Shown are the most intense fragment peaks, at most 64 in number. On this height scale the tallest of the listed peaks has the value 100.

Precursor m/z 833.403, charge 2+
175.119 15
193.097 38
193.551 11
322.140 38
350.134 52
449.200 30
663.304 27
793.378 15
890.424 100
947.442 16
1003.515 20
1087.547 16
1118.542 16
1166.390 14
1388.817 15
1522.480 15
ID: [+57.0215]-YEVVDIPPEYQEK, probability 55%; alternatively YE[+57.0215]VVDIPPEYQEK, probability 15%
Marked peaks for the leading candidate: 193.097 (a1) | 322.140 (a2) | 350.134 (b2) | 449.200 (b3) | 663.304 (b5) | 793.378 (y6) | 890.424 (y7) | 1003.515 (y8) | 1118.542 (y9)

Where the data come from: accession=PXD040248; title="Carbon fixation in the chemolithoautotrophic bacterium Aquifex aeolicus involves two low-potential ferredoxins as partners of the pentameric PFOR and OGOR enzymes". Source organism: Aquifex aeolicus. The sample: strain: VF5; material: cells; medium: SME mineral medium with H2/CO2 and thiosulfate; time: late exponential phase; extract: soluble fraction. The protein sample was treated with trypsin for digestion. Instrument used: Q Exactive. Fragmentation used: HCD.